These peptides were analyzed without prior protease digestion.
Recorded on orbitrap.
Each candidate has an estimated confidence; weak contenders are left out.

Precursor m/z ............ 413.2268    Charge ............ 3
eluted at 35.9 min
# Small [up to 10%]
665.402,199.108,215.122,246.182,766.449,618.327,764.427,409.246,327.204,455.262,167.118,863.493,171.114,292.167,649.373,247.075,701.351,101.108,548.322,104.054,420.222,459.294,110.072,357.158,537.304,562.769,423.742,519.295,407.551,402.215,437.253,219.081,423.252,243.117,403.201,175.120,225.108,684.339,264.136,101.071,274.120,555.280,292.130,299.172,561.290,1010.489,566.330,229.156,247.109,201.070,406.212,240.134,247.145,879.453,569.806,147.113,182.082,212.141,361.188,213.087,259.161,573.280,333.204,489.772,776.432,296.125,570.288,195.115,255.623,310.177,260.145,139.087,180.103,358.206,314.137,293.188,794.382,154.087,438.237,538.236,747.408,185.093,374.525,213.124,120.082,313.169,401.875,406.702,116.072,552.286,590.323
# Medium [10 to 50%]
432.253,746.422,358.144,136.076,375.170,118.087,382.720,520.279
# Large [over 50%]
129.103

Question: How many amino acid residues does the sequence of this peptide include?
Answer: 10 amino acid residues.

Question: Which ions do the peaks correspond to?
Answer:
  118.087 y1
  246.182 y2
  409.246 y3
  537.304 y4
  665.402 y5
  333.204 y5 2+
  766.449 y6
  863.493 y7
  432.253 y7 2+
  489.772 y8 2+
  555.280 y9 2+
  260.145 b2
  375.170 b3
  573.280 b5
  229.156 y2-NH3
  519.295 y4-H2O
  520.279 y4-NH3
  423.252 y7-H2O 2+
  423.742 y7-NH3 2+
  243.117 b2-NH3
  357.158 b3-H2O
  358.144 b3-NH3
  684.339 b6-NH3
  406.212 b7-H2O 2+
  406.702 b7-NH3 2+
  552.286 b9-NH3 2+
  101.108 a1
  407.551 parent-NH3 3+
  296.125 internal DPT-H2O
  314.137 internal DPT
  327.204 internal PTK
  420.222 internal KQY
  455.262 internal PTKQ
  548.322 internal KQYK
  618.327 internal PTKQY
  746.422 internal PTKQYK
  101.071 imm. Q
  104.054 imm. M
  136.076 imm. Y

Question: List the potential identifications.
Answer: KMDPTKQYKV
Estimated probability: 99%

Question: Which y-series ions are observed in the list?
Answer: y1, y2, y3, y4, y5, y6, y7, y8 and y9.

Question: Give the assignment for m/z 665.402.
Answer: It is y5 at m/z 665.402: the last 5 residues (KQYKV), charge 1+.

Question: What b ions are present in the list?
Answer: b2, b3 and b5.